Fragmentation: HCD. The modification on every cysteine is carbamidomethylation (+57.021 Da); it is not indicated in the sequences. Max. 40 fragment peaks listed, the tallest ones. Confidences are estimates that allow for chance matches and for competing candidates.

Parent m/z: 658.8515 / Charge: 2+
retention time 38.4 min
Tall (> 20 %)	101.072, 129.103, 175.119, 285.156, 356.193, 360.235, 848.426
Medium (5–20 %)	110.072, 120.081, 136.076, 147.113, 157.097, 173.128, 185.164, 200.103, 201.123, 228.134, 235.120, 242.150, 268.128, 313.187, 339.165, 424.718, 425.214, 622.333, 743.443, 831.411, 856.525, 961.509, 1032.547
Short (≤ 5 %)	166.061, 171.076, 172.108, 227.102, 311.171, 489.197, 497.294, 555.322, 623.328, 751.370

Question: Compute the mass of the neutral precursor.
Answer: 1315.688 Da, from (m/z − 1.00728) × 2.

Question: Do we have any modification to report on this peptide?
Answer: Yes. Reportable: carbamylation on the N-terminus.

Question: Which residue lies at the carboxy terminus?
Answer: Arginine (R).

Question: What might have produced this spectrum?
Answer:
- [Carbamyl]-IQALPEFDGKR [very high, 99%]

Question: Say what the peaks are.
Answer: 848.426 -> y7 | 285.156 -> b2 | 356.193 -> b3 | 129.103 -> a1 | 360.235 -> y3 | 175.119 -> y1 | 101.072 -> imm. Q | 313.187 -> int(QAL) | 157.097 -> b1 | 1032.547 -> y9 | 961.509 -> y8 | 424.718 -> y7++ | 200.103 -> int(QA) | 622.333 -> y5 | 120.081 -> imm. F | 339.165 -> b3-NH3 | 268.128 -> b2-NH3 | 227.102 -> int(PE) | 172.108 -> int(QA-CO) | 751.370 -> y6 | 489.197 -> int(PEFD)

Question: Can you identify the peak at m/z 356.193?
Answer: The ion b3 gives the peak at m/z 356.193; it corresponds to the first 3 residues (IQA), charge 1+.